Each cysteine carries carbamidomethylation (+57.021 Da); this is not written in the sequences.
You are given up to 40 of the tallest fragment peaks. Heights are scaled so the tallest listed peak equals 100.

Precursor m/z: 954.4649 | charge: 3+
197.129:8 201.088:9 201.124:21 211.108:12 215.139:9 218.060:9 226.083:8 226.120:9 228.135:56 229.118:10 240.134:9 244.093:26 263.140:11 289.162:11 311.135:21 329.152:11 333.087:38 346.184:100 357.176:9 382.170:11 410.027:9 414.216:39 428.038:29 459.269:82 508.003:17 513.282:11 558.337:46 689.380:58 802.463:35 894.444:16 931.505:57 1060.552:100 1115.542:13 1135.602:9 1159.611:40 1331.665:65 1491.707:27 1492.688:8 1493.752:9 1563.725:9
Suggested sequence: VQWVSSVEEAIAACGDVEEIMVIGGGR, probability 99%
Modifications: only the fixed ones; Formula: C122H197N33O42S2; Theoretical neutral mass: 2860.3735 Da; Precursor error: -0.2 ppm; Matched intensity: 78%
Ions assigned: 289.162: y3 +GGR, 346.184: y4 +G, 459.269: y5 +I, 558.337: y6 +V, 689.380: y7 +M, 802.463: y8 +I, 931.505: y9 +E, 1060.552: y10 +E, 1159.611: y11 +V, 1331.665: y13 +GD, 1491.707: y14 +C, 228.135: b2 +VQ, 414.216: b3 +W, 513.282: b4 +V, 1115.542: b10, 211.108: b2-NH3, 201.088: internal-EA, 201.124: internal-VE-CO, 218.060: internal-CG, 229.118: internal-VE, 333.087: internal-CGD

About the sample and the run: Cleavage enzyme: trypsin.